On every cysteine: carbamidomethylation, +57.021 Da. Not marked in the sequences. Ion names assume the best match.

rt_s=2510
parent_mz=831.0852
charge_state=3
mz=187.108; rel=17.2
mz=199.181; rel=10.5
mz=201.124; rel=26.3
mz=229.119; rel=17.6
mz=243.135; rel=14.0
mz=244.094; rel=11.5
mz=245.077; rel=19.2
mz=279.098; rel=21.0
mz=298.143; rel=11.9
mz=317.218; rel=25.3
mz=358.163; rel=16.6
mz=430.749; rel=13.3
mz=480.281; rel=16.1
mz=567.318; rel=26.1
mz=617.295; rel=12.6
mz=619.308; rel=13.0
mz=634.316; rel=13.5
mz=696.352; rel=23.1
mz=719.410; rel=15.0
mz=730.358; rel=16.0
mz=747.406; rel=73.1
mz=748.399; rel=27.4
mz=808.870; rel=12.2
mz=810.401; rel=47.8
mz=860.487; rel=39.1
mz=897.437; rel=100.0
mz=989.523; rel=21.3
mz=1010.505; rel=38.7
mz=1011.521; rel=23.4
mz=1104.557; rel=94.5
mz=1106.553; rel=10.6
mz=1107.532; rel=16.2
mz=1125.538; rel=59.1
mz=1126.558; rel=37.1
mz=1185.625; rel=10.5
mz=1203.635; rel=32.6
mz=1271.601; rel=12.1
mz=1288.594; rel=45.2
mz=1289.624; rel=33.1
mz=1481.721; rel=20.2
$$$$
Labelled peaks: 201.124 [internal LS], 229.119 [internal DL], 243.135 [internal LE], 244.094 [internal NE], 245.077 [internal ED], 279.098 [internal YD], 317.218 [y(3)], 358.163 [internal LED], 430.749 [b(7)²⁺], 480.281 [y(4)], 567.318 [y(5)], 617.295 [b(5)-NH3], 634.316 [b(5)], 696.352 [y(6)], 719.410 [a(6)], 747.406 [b(6)], 810.401 [y(7)], 860.487 [b(7)], 897.437 [y(8)], 989.523 [b(8)], 1010.505 [y(9)], 1104.557 [b(9)], 1107.532 [y(10)-H2O], 1125.538 [y(10)], 1185.625 [b(10)-H2O], 1203.635 [b(10)], 1271.601 [y(11)-NH3], 1288.594 [y(11)], 1481.721 [b(12)]
Call: KIYDNILEDVYDLSNESYGIK
Confidence: very strong, 99%
Modifications: none
Theoretical neutral mass: 2490.2166 Da
Mass error: +6.9 ppm
Intensity explained: 81%
Bond coverage: 14 of 20
Measured neutral mass: 2490.234 Da

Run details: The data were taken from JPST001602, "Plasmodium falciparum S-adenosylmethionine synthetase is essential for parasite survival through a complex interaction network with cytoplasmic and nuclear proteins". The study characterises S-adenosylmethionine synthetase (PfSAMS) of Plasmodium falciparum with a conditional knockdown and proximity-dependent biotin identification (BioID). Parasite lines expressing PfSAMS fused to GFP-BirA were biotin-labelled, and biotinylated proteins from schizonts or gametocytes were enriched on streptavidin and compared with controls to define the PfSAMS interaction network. Sample conditions: organism: Plasmodium falciparum; strain: NF54; extract: streptavidin pull-down of biotinylated proteins; method: nanoLC-MS/MS Orbitrap Exploris 480 DDA positive mode. For digestion, trypsin was used. Fragmentation was done with HCD.